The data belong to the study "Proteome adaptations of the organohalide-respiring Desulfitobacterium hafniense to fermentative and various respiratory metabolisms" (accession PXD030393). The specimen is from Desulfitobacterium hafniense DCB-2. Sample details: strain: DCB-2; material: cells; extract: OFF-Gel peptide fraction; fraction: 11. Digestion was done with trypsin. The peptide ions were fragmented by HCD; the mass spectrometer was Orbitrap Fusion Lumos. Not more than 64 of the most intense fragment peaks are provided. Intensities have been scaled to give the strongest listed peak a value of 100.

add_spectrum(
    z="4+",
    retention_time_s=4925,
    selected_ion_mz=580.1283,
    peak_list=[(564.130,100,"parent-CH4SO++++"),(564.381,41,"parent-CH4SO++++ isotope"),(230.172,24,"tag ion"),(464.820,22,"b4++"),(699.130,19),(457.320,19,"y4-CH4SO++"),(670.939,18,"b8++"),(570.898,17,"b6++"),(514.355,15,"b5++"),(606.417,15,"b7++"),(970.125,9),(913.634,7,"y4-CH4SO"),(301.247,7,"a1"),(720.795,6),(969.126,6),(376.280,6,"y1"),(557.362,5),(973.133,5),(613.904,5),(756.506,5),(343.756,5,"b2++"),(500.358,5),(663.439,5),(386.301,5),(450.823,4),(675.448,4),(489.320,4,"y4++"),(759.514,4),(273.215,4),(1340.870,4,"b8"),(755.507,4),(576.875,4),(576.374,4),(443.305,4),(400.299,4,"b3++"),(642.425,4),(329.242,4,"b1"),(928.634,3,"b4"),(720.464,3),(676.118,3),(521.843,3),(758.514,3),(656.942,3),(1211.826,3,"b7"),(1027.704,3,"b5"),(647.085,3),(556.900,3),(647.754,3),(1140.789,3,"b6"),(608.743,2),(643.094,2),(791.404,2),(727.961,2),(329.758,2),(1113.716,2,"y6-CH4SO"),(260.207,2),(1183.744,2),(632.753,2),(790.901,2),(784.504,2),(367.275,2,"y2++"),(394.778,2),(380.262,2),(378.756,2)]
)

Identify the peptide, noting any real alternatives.
- (+229.16)-VK(+229.16)IEVLAEPM(+15.99)K(+229.16)K(+229.16), very strong, 99%

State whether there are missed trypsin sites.
2, on the C-terminal side of K2 and K11.

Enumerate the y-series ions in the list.
y1, y2 and y4.

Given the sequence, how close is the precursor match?
The computed m/z is 580.1229; the error is therefore +9.3 ppm.

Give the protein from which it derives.
RNA-binding protein KhpB (khpB, B8G0L4), residues 29 to 40.